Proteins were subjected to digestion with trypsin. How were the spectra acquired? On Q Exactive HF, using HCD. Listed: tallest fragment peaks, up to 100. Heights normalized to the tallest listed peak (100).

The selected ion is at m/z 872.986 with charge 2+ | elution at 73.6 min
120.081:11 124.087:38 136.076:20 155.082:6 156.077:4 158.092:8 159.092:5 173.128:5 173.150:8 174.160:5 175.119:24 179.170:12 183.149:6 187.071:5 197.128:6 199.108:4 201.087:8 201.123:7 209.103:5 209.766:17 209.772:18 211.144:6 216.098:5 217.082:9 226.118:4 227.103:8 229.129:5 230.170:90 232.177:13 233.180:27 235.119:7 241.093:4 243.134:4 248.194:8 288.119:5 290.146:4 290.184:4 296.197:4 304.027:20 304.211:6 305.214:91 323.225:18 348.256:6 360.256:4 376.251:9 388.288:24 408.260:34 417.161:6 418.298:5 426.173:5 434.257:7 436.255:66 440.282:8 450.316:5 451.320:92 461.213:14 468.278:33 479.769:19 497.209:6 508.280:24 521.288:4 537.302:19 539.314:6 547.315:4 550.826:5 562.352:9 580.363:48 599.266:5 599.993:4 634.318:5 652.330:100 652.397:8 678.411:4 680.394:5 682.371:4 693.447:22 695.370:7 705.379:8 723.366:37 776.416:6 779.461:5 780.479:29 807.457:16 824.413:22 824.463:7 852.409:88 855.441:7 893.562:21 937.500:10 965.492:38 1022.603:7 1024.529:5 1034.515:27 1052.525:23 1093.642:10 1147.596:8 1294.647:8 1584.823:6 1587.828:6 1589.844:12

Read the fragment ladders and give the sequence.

The 2+ precursor at m/z 872.986 corresponds to a neutral mass of 1743.957 Da.

y series, read from the C-terminus, starting from water plus a proton (19.018):
y1 451.320: +432.302 = K(+304.21)
y2 580.363: +129.043 = E
y3 693.447: +113.084 = L/I
y4 780.479: +87.032 = S
y5 893.562: +113.083 = L/I
y6 1022.603: +129.041 = E
y7 1093.642: +71.039 = A
Last y ion to MH+: 651.32 = an unresolved gap

We read the b series from the N-terminus, starting from a proton (1.007):
b1 436.255: +435.248 = M with the terminal +304.21
b2 537.302: +101.047 = T
b3 652.330: +115.028 = D
b4 723.366: +71.036 = A
b5 852.409: +129.043 = E
b6 965.492: +113.083 = L/I
b7 1052.525: +87.033 = S
b9 1294.647: +242.122 = a gap (could be E + L/I, in either order)
The last b ion falls 432.31 short of MH+ minus water, which corresponds to K(+304.21)

The spectrum matches (+304.21)-MTDAELSIEK(+304.21), whose calculated mass is 1743.957 Da. Note that the steps do not separate L from I.

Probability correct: 99%
Assigned peaks: 173.128 = internal-LS-CO, 187.071 = internal-DA, 201.087 = internal-AE, 201.123 = internal-LS, 217.082 = internal-TD, 243.134 = internal-EL, 288.119 = internal-TDA, 305.214 = whole tag, 408.260 = a1, 417.161 = internal-TDAE, 436.255 = b1, 451.320 = y1, 537.302 = b2, 562.352 = y2-H2O, 580.363 = y2, 634.318 = b3-H2O, 652.330 = b3, 693.447 = y3, 695.370 = a4, 723.366 = b4, 780.479 = y4, 824.413 = a5, 852.409 = b5, 893.562 = y5, 937.500 = a6, 965.492 = b6, 1022.603 = y6, 1024.529 = a7, 1034.515 = b7-H2O, 1052.525 = b7, 1093.642 = y7, 1147.596 = b8-H2O, 1294.647 = b9